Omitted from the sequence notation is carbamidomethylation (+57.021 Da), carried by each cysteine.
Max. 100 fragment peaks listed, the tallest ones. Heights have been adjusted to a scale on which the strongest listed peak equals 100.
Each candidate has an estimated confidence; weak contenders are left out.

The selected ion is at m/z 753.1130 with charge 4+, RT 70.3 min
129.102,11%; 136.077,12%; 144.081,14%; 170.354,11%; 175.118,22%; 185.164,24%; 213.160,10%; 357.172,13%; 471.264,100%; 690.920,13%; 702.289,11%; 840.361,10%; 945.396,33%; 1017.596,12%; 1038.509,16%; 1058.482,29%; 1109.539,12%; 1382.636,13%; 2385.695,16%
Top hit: SKEDADAGGNLVGSVLCNLATHVDDPAQR, probability 60%
Measured neutral mass: 3008.423 Da
Peak annotations:
| m/z | ion |
|---|---|
| 175.118 | y1 |
| 213.160 | internal-LV |
| 471.264 | y4 |
| 945.396 | b10 |
| 1038.509 | y9 |
| 1058.482 | b11 |
| 1109.539 | y10 |
| 1382.636 | b15-18 |

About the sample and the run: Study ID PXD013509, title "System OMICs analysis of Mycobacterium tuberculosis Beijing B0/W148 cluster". Origin (species): Mycobacterium tuberculosis. Sample details: material: cells; medium: Middlebrook 7H9 with OADC; extract: whole-cell lysate, in-gel trypsin digest. Proteins were subjected to digestion with trypsin. What were the spectra measured on? Q Exactive.